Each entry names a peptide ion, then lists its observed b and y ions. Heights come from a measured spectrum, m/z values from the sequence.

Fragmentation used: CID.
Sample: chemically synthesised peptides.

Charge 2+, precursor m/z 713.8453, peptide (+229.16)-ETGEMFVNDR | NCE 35
• 290.146, 30 [y2]
• 359.213, 290 [b1]
• 404.189, 60 [y3]
• 460.260, 130 [b2]
• 503.257, 90 [y4]
• 517.282, 100 [b3]
• 646.325, 649 [b4]
• 650.326, 120 [y5]
• 777.365, 609 [b5]
• 781.366, 519 [y6]
• 910.409, 50 [y7]
• 924.433, 669 [b6]
• 967.430, 280 [y8]
• 1023.502, 470 [b7]
• 1068.478, 569 [y9]
• 1137.545, 130 [b8]
• 1252.572, 999 [b9]

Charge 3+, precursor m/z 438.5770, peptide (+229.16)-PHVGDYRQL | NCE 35
• 232.645, 300 [b2^2]
• 282.179, 210 [b3^2]
• 310.690, 120 [b4^2]
• 327.223, 20 [b1]
• 368.203, 340 [b5^2]
• 376.190, 20 [y6^2]
• 416.262, 60 [y3]
• 425.725, 330 [y7^2]
• 464.282, 999 [b2]
• 527.785, 60 [b7^2]
• 563.350, 20 [b3]
• 579.325, 290 [y4]
• 591.815, 60 [b8^2]
• 620.372, 10 [b4]
• 694.352, 150 [y5]
• 735.399, 20 [b5]
• 751.373, 559 [y6]
• 850.442, 70 [y7]

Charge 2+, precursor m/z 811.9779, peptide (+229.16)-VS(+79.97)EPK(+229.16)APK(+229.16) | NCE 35
• 329.239, 180 [b1]
• 376.276, 170 [y1]
• 473.328, 779 [y2]
• 496.237, 60 [b2]
• 499.842, 220 [y5^2]
• 540.299, 30 [b5^2]
• 544.366, 160 [y3]
• 564.363, 50 [y6^2]
• 575.817, 30 [b6^2]
• 624.344, 330 [b7^2]
• 625.280, 270 [b3]
• 647.862, 170 [y7^2]
• 722.332, 30 [b4]
• 901.624, 20 [y4]
• 998.676, 999 [y5]
• 1079.590, 80 [b5]
• 1127.719, 300 [y6]
• 1150.627, 310 [b6]
• 1247.680, 30 [b7]
• 1294.717, 30 [y7]

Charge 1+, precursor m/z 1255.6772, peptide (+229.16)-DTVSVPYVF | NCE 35
• 428.218, 10 [y3]
• 446.245, 70 [b2]
• 525.271, 20 [y4]
• 545.313, 160 [b3]
• 632.345, 370 [b4]
• 731.414, 999 [b5]
• 828.466, 30 [b6]
• 991.530, 190 [b7]
• 1090.598, 629 [b8]

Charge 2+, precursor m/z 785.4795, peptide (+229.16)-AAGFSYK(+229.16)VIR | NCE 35
• 288.203, 10 [y2]
• 301.207, 230 [b1]
• 372.244, 290 [b2]
• 387.271, 30 [y3]
• 429.266, 170 [b3]
• 454.300, 10 [y5^2]
• 497.816, 50 [y6^2]
• 571.350, 80 [y7^2]
• 576.334, 200 [b4]
• 592.347, 410 [b7^2]
• 599.861, 130 [y8^2]
• 635.379, 180 [y9^2]
• 641.882, 869 [b8^2]
• 663.366, 170 [b5]
• 698.424, 999 [b9^2]
• 744.529, 529 [y4]
• 826.430, 70 [b6]
• 907.593, 170 [y5]
• 994.625, 539 [y6]
• 1141.693, 130 [y7]
• 1183.688, 110 [b7]
• 1198.715, 390 [y8]
• 1269.752, 529 [y9]
• 1282.756, 230 [b8]
• 1395.840, 470 [b9]

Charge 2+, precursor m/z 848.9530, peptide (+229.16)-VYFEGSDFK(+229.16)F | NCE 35
• 329.239, 140 [b1]
• 465.250, 10 [y6^2]
• 492.302, 80 [b2]
• 523.344, 170 [y2]
• 603.306, 20 [y8^2]
• 639.370, 70 [b3]
• 670.413, 350 [y3]
• 684.837, 130 [y9^2]
• 766.414, 999 [b9^2]
• 768.413, 170 [b4]
• 785.440, 50 [y4]
• 825.434, 90 [b5]
• 872.472, 20 [y5]
• 912.466, 20 [b6]
• 929.493, 170 [y6]
• 1027.493, 310 [b7]
• 1058.536, 80 [y7]
• 1174.562, 100 [b8]
• 1205.604, 120 [y8]
• 1368.667, 250 [y9]

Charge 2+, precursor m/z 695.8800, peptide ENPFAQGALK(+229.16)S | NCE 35
• 452.277, 20 [y7^2]
• 463.308, 60 [y2]
• 559.251, 110 [b5]
• 574.337, 200 [y9^2]
• 576.392, 60 [y3]
• 643.359, 999 [b10^2]
• 647.429, 20 [y4]
• 687.310, 110 [b6]
• 704.450, 90 [y5]
• 815.368, 30 [b8]
• 832.509, 50 [y6]
• 903.546, 30 [y7]
• 928.452, 30 [b9]

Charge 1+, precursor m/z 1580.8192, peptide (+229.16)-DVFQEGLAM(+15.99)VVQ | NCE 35
• 444.266, 10 [b2]
• 563.286, 20 [y5]
• 591.334, 70 [b3]
• 719.393, 210 [b4]
• 848.435, 440 [b5]
• 905.457, 300 [b6]
• 990.492, 170 [y9]
• 1018.541, 659 [b7]
• 1089.578, 849 [b8]
• 1137.561, 10 [y10]
• 1236.613, 500 [b9]
• 1335.682, 699 [b10]
• 1434.750, 999 [b11]

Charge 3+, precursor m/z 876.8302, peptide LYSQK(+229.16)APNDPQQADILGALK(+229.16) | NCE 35
• 376.276, 270 [y1]
• 425.255, 20 [b5^2]
• 460.774, 30 [b6^2]
• 489.360, 200 [y2]
• 492.245, 10 [b4]
• 509.300, 10 [b7^2]
• 515.329, 30 [y8^2]
• 560.397, 110 [y3]
• 566.322, 10 [b8^2]
• 579.358, 20 [y9^2]
• 617.418, 460 [y4]
• 623.835, 40 [b9^2]
• 643.388, 30 [y10^2]
• 672.361, 60 [b10^2]
• 691.914, 230 [y11^2]
• 730.502, 380 [y5]
• 736.391, 70 [b11^2]
• 749.427, 40 [y12^2]
• 800.420, 90 [b12^2]
• 806.449, 50 [y13^2]
• 835.939, 240 [b13^2]
• 843.586, 270 [y6]
• 849.503, 350 [b5]
• 854.975, 999 [y14^2]
• 890.494, 50 [y15^2]
• 893.452, 80 [b14^2]
• 920.540, 170 [b6]
• 949.994, 300 [b15^2]
• 958.613, 110 [y7]
• 1006.536, 360 [b16^2]
• 1017.593, 30 [b7]
• 1029.651, 70 [y8]
• 1035.047, 100 [b17^2]
• 1069.123, 30 [y16^2]
• 1070.565, 220 [b18^2]
• 1127.107, 110 [b19^2]
• 1131.636, 40 [b8]
• 1133.152, 20 [y17^2]
• 1157.709, 50 [y9]
• 1176.668, 150 [y18^2]
• 1246.663, 160 [b9]
• 1382.820, 30 [y11]
• 1471.774, 10 [b11]
• 1599.833, 20 [b12]

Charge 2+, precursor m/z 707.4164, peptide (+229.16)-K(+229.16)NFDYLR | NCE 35
• 288.203, 20 [y2]
• 451.266, 719 [y3]
• 482.287, 200 [b4^2]
• 563.818, 160 [b5^2]
• 566.293, 20 [y4]
• 587.428, 80 [b1]
• 620.361, 220 [b6^2]
• 827.405, 60 [y6]
• 848.539, 20 [b3]
• 963.566, 999 [b4]
• 1126.630, 80 [b5]
• 1239.714, 140 [b6]

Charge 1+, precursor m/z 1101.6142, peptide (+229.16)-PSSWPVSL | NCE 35
• 414.255, 100 [b2]
• 415.255, 20 [y4]
• 501.287, 400 [b3]
• 601.334, 30 [y5]
• 687.366, 999 [b4]
• 688.366, 90 [y6]
• 784.419, 60 [b5]
• 883.488, 460 [b6]
• 970.520, 699 [b7]

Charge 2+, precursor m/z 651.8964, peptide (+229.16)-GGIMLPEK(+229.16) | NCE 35
• 287.192, 40 [b1]
• 344.213, 140 [b2]
• 376.276, 330 [y1]
• 457.297, 300 [b3]
• 505.318, 40 [y2]
• 588.338, 589 [b4]
• 602.371, 999 [y3]
• 701.422, 629 [b5]
• 715.455, 250 [y4]
• 798.474, 20 [b6]
• 846.496, 280 [y5]
• 927.517, 150 [b7]
• 959.580, 30 [y6]
• 1016.601, 40 [y7]

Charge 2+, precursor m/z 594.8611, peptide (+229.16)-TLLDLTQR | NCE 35
• 175.119, 20 [y1]
• 303.178, 30 [y2]
• 331.218, 50 [b1]
• 404.225, 10 [y3]
• 444.302, 70 [b2]
• 517.309, 939 [y4]
• 557.386, 70 [b3]
• 632.336, 40 [y5]
• 672.413, 999 [b4]
• 745.420, 60 [y6]
• 785.497, 110 [b5]
• 858.504, 80 [y7]
• 886.545, 70 [b6]
• 1014.603, 50 [b7]

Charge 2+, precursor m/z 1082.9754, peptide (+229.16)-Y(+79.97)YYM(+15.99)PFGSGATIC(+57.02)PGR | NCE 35
• 329.193, 40 [y3]
• 473.200, 210 [b1]
• 489.224, 170 [y4]
• 602.308, 70 [y5]
• 636.263, 60 [b2]
• 703.356, 90 [y6]
• 774.393, 70 [y7]
• 799.327, 170 [b3]
• 831.414, 110 [y8]
• 918.446, 60 [y9]
• 946.362, 370 [b4]
• 975.468, 160 [y10]
• 1043.415, 999 [b5]
• 1122.536, 20 [y11]
• 1190.483, 100 [b6]
• 1219.589, 599 [y12]
• 1247.505, 40 [b7]
• 1334.537, 10 [b8]
• 1366.624, 50 [y13]
• 1391.558, 20 [b9]
• 1462.595, 70 [b10]
• 1529.688, 20 [y14]
• 1676.727, 30 [b12]
• 1692.751, 130 [y15]
• 1836.758, 80 [b13]
• 1990.832, 30 [b15]